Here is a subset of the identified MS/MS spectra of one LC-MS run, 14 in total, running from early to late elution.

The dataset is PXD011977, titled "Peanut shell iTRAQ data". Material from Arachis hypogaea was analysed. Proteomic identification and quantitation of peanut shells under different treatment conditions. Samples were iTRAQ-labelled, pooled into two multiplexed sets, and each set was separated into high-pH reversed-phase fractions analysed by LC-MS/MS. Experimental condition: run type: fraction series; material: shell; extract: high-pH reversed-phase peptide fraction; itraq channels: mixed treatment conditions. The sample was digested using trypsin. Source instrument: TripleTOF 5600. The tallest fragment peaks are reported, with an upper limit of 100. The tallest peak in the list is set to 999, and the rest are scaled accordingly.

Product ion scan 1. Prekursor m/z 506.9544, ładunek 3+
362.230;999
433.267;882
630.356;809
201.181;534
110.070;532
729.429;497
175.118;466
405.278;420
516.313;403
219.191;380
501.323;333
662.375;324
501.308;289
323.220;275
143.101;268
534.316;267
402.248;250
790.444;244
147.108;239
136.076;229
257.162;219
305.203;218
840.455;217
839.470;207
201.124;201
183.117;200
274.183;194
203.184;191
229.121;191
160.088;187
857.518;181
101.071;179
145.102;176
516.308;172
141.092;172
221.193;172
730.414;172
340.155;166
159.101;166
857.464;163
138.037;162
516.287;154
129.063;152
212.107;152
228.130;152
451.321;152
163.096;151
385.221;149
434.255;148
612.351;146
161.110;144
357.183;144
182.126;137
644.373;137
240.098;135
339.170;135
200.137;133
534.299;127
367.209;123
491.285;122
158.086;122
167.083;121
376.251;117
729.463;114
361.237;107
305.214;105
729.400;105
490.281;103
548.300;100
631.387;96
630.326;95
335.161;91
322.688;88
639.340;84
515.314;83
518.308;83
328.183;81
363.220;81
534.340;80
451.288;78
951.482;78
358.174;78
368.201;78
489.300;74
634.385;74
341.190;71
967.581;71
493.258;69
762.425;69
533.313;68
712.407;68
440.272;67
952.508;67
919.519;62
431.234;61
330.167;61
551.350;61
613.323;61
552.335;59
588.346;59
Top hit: (+304.21)-GATQQVEVQVR (prob. 0.99)
Modifications: an iTRAQ 8-plex tag on the N-terminus | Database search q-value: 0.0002
Peak assignments:
175.12 y1
274.18 y2
402.25 y3
501.31 y4
630.36 y5
729.43 y6
857.46 y7
362.23 b1
433.27 b2
534.32 b3
662.38 b4
790.44 b5
257.16 y2-NH3
385.22 y3-NH3
612.35 y5-H2O
613.32 y5-NH3
712.41 y6-NH3
839.47 y7-H2O
840.46 y7-NH3
516.31 b3-H2O
644.37 b4-H2O
405.28 a2
328.18 int(VEV)
101.07 immonium Q

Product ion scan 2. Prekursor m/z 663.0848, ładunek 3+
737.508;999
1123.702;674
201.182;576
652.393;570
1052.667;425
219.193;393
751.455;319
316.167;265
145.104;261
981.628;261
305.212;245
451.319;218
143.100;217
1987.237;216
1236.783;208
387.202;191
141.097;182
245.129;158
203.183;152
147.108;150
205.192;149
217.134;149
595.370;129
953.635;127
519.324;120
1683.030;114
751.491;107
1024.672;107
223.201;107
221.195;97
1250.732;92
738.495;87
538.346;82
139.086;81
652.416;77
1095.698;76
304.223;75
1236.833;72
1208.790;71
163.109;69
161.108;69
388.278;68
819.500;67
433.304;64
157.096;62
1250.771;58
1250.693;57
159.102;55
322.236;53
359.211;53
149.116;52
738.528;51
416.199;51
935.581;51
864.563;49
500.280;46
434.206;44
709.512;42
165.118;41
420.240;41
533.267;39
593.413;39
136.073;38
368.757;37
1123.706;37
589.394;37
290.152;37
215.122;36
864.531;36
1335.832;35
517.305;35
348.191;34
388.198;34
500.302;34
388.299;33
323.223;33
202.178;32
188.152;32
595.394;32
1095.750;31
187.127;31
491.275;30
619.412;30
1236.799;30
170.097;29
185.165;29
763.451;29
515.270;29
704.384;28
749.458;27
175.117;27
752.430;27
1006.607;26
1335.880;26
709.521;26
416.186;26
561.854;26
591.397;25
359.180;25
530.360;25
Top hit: (+304.21)-K(+304.21)PFAAIVGGSK(+304.21) (prob. 0.99)
Modifications: an iTRAQ 8-plex tag on the N-terminus, an iTRAQ 8-plex tag on K1 and an iTRAQ 8-plex tag on K11 | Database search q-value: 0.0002
Peak assignments:
451.32 y1
538.35 y2
595.37 y3
652.39 y4
751.46 y5
864.53 y6
935.58 y7
1006.61 y8
1250.73 y10
737.51 b1
981.63 b3
1052.67 b4
1123.71 b5
1236.80 b6
1335.88 b7
433.30 y1-H2O
709.52 a1
953.64 a3
1024.67 a4
1208.79 a6
1987.24 prec
316.17 int(PFA)
387.20 int(PFAA)
305.21 tag ion

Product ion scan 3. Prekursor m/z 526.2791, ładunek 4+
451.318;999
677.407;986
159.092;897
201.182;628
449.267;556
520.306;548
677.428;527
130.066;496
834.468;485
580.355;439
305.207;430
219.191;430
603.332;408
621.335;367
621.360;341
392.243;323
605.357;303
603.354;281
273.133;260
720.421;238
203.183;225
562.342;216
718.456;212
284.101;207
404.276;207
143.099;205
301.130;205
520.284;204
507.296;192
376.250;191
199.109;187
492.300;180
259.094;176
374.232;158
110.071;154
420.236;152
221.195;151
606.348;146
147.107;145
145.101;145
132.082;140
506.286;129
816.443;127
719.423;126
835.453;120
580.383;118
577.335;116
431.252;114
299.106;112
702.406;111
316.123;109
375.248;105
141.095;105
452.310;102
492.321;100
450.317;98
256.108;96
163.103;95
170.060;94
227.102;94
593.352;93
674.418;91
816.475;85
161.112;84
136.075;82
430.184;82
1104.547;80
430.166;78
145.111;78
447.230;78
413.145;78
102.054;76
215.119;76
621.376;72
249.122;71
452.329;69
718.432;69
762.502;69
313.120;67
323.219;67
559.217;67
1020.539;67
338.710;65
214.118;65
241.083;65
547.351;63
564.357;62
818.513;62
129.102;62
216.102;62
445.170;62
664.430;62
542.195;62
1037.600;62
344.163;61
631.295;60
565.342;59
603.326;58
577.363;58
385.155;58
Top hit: (+304.21)-SGATVNWEEFPEK(+304.21) (prob. 0.99)
Modifications: an iTRAQ 8-plex tag on the N-terminus and an iTRAQ 8-plex tag on K13 | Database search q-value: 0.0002
Peak assignments:
451.32 y1
580.36 y2
677.41 y3
392.24 b1
449.27 b2
520.31 b3
621.36 b4
720.42 b5
834.47 b6
1020.54 b7
562.34 y2-H2O
431.25 b2-H2O
603.33 b4-H2O
702.41 b5-H2O
816.44 b6-H2O
492.30 a3
445.17 int(WEE)
559.22 int(NWEE)
102.05 immonium E
159.09 immonium W

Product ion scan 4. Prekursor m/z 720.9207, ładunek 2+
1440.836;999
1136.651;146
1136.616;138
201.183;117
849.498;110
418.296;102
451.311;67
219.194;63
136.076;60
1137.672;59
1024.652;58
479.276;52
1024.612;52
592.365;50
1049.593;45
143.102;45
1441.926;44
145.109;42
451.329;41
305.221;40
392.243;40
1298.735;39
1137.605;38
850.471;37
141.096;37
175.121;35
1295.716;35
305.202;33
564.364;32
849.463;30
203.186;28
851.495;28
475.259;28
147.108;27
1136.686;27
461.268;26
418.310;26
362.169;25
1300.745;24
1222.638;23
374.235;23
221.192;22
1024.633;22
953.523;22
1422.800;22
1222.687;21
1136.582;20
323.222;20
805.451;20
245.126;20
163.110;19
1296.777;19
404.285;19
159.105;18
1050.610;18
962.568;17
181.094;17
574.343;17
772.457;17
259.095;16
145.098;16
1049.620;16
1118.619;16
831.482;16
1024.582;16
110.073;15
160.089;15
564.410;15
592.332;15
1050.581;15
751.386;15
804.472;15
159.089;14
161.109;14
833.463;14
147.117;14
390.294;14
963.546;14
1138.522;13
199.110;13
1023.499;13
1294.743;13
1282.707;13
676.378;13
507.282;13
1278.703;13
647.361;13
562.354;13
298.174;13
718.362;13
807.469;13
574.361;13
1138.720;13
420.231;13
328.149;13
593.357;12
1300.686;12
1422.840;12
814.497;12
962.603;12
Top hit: (+304.21)-SSIPTYLISR (prob. 0.90)
Modifications: an iTRAQ 8-plex tag on the N-terminus | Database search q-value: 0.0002
Peak assignments:
175.12 y1
849.50 y7
962.57 y8
1049.59 y9
392.24 b1
479.28 b2
592.37 b3
953.52 b6
245.13 y2-NH3
831.48 y7-H2O
461.27 b2-H2O
574.34 b3-H2O
772.46 b5-H2O
564.36 a3
1440.84 prec
136.08 immonium Y

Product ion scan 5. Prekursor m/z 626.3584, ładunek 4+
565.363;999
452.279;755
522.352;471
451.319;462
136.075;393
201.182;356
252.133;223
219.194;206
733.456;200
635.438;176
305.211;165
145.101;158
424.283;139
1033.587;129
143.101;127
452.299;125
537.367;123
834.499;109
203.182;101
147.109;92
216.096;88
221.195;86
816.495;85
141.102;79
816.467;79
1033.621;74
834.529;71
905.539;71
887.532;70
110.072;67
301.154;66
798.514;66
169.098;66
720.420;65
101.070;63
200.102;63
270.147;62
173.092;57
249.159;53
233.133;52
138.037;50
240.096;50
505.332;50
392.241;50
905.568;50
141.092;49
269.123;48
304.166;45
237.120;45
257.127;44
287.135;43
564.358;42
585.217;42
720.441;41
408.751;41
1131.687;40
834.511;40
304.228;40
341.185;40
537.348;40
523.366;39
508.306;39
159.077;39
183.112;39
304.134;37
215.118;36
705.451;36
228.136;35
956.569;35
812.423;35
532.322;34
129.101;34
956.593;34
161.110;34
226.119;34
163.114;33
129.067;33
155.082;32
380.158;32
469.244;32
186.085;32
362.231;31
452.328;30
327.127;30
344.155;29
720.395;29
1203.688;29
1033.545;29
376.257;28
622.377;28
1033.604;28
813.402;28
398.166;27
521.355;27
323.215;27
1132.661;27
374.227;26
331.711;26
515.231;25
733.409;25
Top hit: (+304.21)-FLPATAQVASQQGTYLAK(+304.21) (prob. 0.99)
Modifications: an iTRAQ 8-plex tag on the N-terminus and an iTRAQ 8-plex tag on K18 | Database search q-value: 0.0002
Peak assignments:
451.32 y1
522.35 y2
635.44 y3
956.57 y6
452.28 b1
565.36 b2
733.46 b4
834.50 b5
905.54 b6
1033.60 b7
1132.66 b8
1203.69 b9
505.33 y2-NH3
816.50 b5-H2O
887.53 b6-H2O
424.28 a1
537.37 a2
141.10 int(PA-CO)
155.08 int(AT-H2O)
159.08 int(AS)
169.10 int(PA)
173.09 int(AT)
186.09 int(QG)
200.10 int(AQ)
216.10 int(SQ)
269.12 int(ASQ-H2O)
287.14 int(ASQ)
344.16 int(SQQ)
101.07 immonium Q
136.08 immonium Y
305.21 tag ion

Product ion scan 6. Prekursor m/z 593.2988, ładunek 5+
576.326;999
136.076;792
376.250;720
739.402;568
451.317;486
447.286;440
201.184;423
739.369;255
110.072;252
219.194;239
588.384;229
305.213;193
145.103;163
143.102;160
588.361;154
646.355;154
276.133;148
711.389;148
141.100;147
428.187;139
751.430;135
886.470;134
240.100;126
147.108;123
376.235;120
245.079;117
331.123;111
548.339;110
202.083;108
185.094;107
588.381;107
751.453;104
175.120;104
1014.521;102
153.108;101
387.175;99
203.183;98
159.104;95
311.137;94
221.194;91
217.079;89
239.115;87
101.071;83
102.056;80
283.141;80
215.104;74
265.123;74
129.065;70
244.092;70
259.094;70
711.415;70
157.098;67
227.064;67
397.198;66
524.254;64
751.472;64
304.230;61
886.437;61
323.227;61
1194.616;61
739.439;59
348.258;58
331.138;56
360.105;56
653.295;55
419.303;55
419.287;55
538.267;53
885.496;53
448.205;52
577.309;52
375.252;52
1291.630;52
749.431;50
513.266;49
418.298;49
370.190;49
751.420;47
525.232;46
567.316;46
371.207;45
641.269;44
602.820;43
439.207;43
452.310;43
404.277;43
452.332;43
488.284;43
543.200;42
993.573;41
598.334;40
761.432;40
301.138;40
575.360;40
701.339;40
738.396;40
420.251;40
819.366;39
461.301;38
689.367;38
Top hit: (+304.21)-AAEYFQQAVDEDPSNELYHK(+304.21) (prob. 0.99)
Modifications: an iTRAQ 8-plex tag on the N-terminus and an iTRAQ 8-plex tag on K20 | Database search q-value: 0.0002
Peak assignments:
451.32 y1
588.38 y2
751.43 y3
993.57 y5
646.36 y8²⁺
376.25 b1
447.29 b2
576.33 b3
739.40 b4
886.47 b5
1014.52 b6
488.28 y5-H2O²⁺
348.26 a1
419.29 a2
548.34 a3
157.10 int(PS-CO)
185.09 int(PS)
202.08 int(SN)
215.10 int(VD)
227.06 int(DE-H2O)
244.09 int(NE)
245.08 int(DE)
276.13 int(FQ)
311.14 int(YF)
331.12 int(SNE)
360.11 int(DED)
101.07 immonium Q
102.06 immonium E
110.07 immonium H
136.08 immonium Y
305.21 tag ion

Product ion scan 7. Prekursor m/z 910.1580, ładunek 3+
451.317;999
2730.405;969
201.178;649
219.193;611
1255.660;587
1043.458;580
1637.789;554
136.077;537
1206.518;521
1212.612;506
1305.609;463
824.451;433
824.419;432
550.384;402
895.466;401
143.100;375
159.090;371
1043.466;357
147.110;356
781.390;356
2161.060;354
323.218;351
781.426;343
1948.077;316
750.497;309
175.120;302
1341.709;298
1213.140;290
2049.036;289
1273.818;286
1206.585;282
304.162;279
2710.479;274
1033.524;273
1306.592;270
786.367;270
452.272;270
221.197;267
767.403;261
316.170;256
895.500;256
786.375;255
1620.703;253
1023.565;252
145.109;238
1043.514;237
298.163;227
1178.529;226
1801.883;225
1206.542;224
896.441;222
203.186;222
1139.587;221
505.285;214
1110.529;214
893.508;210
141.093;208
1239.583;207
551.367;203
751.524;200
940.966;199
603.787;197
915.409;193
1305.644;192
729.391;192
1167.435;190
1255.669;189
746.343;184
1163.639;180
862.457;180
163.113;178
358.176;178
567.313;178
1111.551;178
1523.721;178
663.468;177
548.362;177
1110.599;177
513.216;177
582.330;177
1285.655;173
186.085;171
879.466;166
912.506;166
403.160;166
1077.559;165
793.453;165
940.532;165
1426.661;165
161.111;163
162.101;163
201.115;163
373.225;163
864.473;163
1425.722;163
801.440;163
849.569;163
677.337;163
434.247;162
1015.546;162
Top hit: (+304.21)-FDVDERDNVENIEVSIVK(+304.21) (prob. 0.99)
Modifications: an iTRAQ 8-plex tag on the N-terminus and an iTRAQ 8-plex tag on K18 | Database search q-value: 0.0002
Peak assignments:
451.32 y1
550.38 y2
663.47 y3
750.50 y4
849.57 y5
1948.08 y14
452.27 b1
567.31 b2
781.39 b4
1523.72 b10
1637.79 b11
1139.59 b17²⁺
2161.06 b16-H2O

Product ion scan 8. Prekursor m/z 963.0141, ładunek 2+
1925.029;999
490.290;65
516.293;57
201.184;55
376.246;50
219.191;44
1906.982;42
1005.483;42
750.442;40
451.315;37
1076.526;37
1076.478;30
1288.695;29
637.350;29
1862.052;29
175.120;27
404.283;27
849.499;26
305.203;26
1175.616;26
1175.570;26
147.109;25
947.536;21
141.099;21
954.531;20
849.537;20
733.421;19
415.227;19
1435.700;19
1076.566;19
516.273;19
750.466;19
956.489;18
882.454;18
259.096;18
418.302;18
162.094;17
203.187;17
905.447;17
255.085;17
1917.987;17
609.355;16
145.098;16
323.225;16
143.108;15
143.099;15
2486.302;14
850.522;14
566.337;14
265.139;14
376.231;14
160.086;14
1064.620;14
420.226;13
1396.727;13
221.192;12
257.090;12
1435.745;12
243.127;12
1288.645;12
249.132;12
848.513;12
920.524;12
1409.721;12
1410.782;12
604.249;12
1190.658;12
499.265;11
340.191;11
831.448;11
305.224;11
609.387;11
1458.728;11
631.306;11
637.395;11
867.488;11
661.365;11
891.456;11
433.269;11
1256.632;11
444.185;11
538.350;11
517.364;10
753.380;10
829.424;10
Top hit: (+304.21)-ANFLVATSWDNQVR (prob. 0.99)
Modifications: an iTRAQ 8-plex tag on the N-terminus | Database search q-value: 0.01
Peak assignments:
175.12 y1
516.29 y4
631.31 y5
1005.48 y8
1076.53 y9
1175.57 y10
1288.65 y11
1435.75 y12
376.25 b1
490.29 b2
637.35 b3
750.44 b4
849.50 b5
1409.72 b10
499.27 y4-NH3
733.42 b4-NH3
609.36 a3

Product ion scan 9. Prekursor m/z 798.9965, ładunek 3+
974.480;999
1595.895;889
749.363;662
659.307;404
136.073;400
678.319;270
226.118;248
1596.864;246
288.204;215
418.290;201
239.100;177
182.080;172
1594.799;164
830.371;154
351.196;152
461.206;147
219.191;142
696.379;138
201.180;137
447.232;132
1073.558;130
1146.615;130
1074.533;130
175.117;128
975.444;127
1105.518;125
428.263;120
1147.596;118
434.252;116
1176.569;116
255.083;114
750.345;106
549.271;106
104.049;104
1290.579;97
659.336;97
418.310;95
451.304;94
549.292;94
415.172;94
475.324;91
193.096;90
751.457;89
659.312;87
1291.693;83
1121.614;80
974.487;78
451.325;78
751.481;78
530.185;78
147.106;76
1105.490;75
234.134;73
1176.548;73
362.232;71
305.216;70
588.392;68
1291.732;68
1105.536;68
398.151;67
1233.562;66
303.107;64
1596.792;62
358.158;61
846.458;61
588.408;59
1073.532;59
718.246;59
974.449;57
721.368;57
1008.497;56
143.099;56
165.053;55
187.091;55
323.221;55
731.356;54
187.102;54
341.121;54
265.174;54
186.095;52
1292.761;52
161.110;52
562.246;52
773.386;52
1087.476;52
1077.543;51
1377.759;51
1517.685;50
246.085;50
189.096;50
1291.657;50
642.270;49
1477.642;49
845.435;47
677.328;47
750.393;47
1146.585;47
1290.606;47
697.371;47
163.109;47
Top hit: (+304.21)-EDEAPQMAGGMGGMGGMGGMGY (prob. 0.99)
Modifications: an iTRAQ 8-plex tag on the N-terminus | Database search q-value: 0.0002
Peak assignments:
182.08 y1
239.10 y2
434.25 b1
549.29 b2
678.32 b3
749.36 b4
974.48 b6
1105.52 b7
1176.55 b8
1233.56 b9
1290.61 b10
731.36 b4-H2O
1517.69 b13-H2O
721.37 a4
136.07 immonium Y

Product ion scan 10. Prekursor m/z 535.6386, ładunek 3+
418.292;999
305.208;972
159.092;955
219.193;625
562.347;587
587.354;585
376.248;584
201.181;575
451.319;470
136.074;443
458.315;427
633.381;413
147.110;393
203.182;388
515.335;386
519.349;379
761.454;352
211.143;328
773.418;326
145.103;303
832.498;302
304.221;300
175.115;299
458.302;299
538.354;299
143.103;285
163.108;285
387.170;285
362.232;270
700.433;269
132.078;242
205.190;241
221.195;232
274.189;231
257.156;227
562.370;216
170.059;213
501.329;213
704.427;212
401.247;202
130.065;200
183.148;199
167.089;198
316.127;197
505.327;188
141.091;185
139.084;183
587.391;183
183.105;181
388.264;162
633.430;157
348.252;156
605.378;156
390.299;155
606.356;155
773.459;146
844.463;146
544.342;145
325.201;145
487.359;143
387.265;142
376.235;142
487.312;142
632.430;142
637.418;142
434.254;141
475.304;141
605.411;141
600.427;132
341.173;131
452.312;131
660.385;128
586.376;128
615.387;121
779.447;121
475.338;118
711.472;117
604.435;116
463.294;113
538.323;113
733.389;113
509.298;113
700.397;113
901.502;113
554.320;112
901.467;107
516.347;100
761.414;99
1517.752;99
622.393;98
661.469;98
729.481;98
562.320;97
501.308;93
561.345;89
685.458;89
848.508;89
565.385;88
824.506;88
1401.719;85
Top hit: (+304.21)-LSGAAGAWEAIVR (prob. 0.99)
Modifications: an iTRAQ 8-plex tag on the N-terminus | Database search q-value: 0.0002
Peak assignments:
274.19 y2
387.27 y3
458.32 y4
587.35 y5
773.42 y6
844.46 y7
901.50 y8
418.29 b1
505.33 b2
562.35 b3
633.38 b4
704.43 b5
761.45 b6
832.50 b7
257.16 y2-NH3
487.31 b2-H2O
544.34 b3-H2O
615.39 b4-H2O
390.30 a1
159.09 immonium W

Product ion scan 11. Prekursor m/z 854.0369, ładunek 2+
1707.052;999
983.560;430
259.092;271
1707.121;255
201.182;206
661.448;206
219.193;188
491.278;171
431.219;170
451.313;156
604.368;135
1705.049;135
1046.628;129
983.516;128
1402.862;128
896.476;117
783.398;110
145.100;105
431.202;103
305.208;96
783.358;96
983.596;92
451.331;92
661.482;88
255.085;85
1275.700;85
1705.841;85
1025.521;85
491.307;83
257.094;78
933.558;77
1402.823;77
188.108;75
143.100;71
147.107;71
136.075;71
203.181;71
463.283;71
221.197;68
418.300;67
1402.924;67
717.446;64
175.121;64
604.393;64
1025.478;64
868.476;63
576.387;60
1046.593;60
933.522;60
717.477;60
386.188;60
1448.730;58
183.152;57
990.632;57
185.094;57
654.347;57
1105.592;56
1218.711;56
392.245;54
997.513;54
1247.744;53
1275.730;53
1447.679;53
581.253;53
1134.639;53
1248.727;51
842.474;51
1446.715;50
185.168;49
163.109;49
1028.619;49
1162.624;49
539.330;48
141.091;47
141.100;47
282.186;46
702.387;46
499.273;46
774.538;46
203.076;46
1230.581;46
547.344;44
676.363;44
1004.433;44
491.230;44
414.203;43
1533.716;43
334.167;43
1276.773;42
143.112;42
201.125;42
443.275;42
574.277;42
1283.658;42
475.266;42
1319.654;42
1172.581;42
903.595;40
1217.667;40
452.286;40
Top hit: (+304.21)-WLISEIPLK(+304.21) (prob. 0.90)
Modifications: an iTRAQ 8-plex tag on the N-terminus and an iTRAQ 8-plex tag on K9 | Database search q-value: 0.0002
Peak assignments:
451.31 y1
661.45 y3
774.54 y4
903.60 y5
452.29 y5²⁺
990.63 y6
491.28 b1
604.37 b2
717.45 b3
933.52 b5
1046.63 b6
1028.62 b6-H2O
463.28 a1
576.39 a2
1707.05 prec
305.21 tag ion

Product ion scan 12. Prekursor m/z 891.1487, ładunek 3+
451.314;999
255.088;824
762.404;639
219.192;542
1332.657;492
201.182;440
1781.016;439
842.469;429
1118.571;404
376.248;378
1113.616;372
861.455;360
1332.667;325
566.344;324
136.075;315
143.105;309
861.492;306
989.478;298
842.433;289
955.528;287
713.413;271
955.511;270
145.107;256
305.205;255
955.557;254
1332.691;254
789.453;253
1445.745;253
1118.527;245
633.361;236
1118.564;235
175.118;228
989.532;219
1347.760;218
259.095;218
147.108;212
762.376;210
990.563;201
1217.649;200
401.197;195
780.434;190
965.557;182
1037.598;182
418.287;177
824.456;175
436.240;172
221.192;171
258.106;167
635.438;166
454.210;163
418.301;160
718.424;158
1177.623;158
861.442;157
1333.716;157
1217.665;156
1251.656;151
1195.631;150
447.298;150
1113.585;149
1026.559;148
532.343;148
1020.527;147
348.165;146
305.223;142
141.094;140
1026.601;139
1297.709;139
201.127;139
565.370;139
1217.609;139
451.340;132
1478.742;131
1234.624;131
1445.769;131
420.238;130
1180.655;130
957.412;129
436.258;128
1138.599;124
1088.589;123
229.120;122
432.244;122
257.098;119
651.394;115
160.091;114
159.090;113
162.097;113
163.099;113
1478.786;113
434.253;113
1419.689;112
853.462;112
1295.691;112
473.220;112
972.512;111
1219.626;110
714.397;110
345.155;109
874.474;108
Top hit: (+304.21)-AAGEEVQEVDIISAIEFDK(+304.21) (prob. 0.99)
Modifications: an iTRAQ 8-plex tag on the N-terminus and an iTRAQ 8-plex tag on K19 | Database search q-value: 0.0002
Peak assignments:
451.31 y1
566.34 y2
713.41 y3
842.47 y4
955.53 y5
1026.56 y6
1113.62 y7
376.25 b1
633.36 b4
762.40 b5
861.46 b6
989.53 b7
1118.56 b8
1217.65 b9
1332.66 b10
1445.75 b11
824.46 y4-H2O
972.51 b7-NH3

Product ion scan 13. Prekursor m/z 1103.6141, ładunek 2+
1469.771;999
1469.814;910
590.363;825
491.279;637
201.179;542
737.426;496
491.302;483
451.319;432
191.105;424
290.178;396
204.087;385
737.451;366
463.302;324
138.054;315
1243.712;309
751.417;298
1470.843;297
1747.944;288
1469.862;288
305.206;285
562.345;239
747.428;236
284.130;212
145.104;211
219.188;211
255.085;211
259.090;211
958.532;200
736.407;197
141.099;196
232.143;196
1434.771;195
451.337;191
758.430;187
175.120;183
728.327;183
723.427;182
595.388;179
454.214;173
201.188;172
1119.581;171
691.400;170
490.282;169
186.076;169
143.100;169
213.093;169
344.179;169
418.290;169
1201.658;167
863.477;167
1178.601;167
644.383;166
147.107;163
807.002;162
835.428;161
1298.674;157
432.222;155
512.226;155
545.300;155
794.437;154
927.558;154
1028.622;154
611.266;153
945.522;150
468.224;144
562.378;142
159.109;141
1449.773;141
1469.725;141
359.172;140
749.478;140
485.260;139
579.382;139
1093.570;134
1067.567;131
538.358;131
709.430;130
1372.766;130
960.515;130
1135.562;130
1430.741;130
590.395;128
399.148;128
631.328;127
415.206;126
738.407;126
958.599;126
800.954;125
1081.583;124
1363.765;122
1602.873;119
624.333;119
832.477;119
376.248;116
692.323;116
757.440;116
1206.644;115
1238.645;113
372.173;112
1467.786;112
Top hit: (+304.21)-WVFPETNTGIIVLAEGR (prob. 0.99)
Modifications: an iTRAQ 8-plex tag on the N-terminus | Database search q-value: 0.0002
Peak assignments:
175.12 y1
232.14 y2
432.22 y4
545.30 y5
644.38 y6
927.56 y9
1028.62 y10
1243.71 y12
1372.77 y13
1469.81 y14
590.36 b2
737.43 b3
1178.60 b7
1449.77 b10
945.52 b5-H2O
463.30 a1
709.43 a3

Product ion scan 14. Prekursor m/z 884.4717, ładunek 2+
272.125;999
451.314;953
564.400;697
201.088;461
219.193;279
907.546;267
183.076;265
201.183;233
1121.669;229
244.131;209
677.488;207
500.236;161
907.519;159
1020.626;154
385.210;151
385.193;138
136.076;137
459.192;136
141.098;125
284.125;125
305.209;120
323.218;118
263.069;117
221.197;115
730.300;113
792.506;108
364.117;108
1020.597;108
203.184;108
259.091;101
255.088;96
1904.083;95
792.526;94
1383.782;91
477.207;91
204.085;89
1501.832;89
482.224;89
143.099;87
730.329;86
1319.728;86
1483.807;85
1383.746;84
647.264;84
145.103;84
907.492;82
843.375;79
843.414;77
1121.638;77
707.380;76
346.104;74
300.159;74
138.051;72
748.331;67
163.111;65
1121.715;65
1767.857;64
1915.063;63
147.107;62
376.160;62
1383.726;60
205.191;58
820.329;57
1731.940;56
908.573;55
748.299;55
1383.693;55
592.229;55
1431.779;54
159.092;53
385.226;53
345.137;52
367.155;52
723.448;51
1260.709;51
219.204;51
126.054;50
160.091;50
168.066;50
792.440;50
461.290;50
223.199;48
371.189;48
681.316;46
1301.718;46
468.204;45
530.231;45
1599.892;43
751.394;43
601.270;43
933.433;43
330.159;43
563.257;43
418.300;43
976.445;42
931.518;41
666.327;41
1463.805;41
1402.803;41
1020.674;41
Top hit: (+42.01)-SAALDM(+15.99)TLDDIIK(+304.21) (prob. 0.99)
Modifications: acetylation on the N-terminus, oxidation on M6 and an iTRAQ 8-plex tag on K13 | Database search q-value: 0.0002
Peak assignments:
451.31 y1
564.40 y2
677.49 y3
792.51 y4
907.55 y5
1020.63 y6
1121.67 y7
1383.73 y9
201.09 b2
272.13 b3
385.21 b4
500.24 b5
647.26 b6
748.33 b7
976.45 b9
183.08 b2-H2O
482.22 b5-H2O
730.30 b7-H2O
843.38 b8-H2O
244.13 a3
263.07 int(DM(+15.99))
364.12 int(DM(+15.99)T)